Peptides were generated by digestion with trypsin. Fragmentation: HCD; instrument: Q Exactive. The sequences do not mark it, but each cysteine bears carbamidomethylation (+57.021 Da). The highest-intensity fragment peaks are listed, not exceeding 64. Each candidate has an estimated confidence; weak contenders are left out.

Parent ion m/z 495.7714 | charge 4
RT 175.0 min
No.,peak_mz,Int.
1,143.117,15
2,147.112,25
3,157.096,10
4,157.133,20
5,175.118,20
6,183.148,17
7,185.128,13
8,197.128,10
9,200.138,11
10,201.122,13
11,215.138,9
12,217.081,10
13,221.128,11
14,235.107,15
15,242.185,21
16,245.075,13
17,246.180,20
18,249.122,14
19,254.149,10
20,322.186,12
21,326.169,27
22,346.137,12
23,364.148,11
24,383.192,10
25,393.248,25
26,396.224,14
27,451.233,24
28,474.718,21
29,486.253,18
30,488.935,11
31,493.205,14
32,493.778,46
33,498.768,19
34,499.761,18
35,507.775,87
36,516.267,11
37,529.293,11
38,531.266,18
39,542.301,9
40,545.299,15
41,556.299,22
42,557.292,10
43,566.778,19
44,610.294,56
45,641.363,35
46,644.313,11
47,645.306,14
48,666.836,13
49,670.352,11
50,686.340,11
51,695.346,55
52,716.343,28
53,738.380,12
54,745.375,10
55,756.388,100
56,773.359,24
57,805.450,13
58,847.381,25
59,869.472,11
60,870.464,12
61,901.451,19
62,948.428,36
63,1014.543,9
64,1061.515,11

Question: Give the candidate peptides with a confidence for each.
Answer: LKTDGKEELPLDFTFVK
Assignment confidence: high

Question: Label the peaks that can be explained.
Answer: {"y1": 147.112, "y3²⁺": 197.128, "b2": 242.185, "y2": 246.180, "int PLD": 326.169, "int DFT-H2O": 346.137, "int DFT": 364.148, "y3": 393.248, "b8²⁺": 451.233, "b9-H2O²⁺": 498.768, "b9²⁺": 507.775, "b10²⁺": 556.299, "y5": 641.363, "b12²⁺": 670.352, "y6-H2O": 738.380, "y6": 756.388, "y7": 869.472, "b8": 901.451, "b9": 1014.543}

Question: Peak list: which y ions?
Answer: y1, y2, y3, y5, y6 and y7.

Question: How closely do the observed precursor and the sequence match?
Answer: m/z calculated: 495.7727. Resulting error: -2.5 ppm.

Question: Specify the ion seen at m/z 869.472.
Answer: Peak at m/z 869.472, assigned y7: the last 7 residues (LDFTFVK), charge 1+.

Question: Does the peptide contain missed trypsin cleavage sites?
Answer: n = 2; after K2 and K6.